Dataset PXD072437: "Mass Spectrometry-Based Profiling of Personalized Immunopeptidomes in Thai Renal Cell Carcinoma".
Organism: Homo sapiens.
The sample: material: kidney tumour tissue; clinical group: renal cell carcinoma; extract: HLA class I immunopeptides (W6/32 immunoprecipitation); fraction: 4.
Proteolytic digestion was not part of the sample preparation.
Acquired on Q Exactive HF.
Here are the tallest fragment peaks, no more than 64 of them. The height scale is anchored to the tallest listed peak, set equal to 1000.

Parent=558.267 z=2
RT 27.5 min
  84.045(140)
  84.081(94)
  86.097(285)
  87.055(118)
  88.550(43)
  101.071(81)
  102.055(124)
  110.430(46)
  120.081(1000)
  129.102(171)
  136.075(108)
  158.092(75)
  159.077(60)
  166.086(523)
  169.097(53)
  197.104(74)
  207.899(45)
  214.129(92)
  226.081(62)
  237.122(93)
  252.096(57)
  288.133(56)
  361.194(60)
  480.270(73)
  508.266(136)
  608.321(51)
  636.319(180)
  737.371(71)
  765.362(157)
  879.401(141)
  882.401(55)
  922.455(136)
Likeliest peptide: GRFFQENAF (99%)
Elemental formula: C52H70N14O14
Bond coverage: 7 of 8
Neutral mass: 1114.519 Da
Stretches of unproven order: G1-R2
Interpreted peaks: [(84.045, "immonium E-H2O"), (87.055, "immonium N"), (101.071, "immonium Q"), (102.055, "immonium E"), (120.081, "immonium F"), (166.086, "y1"), (197.104, "b2-NH3"), (214.129, "b2"), (237.122, "y2"), (361.194, "b3"), (480.270, "a4"), (508.266, "b4"), (636.319, "b5"), (737.371, "a6"), (765.362, "b6"), (879.401, "b7")]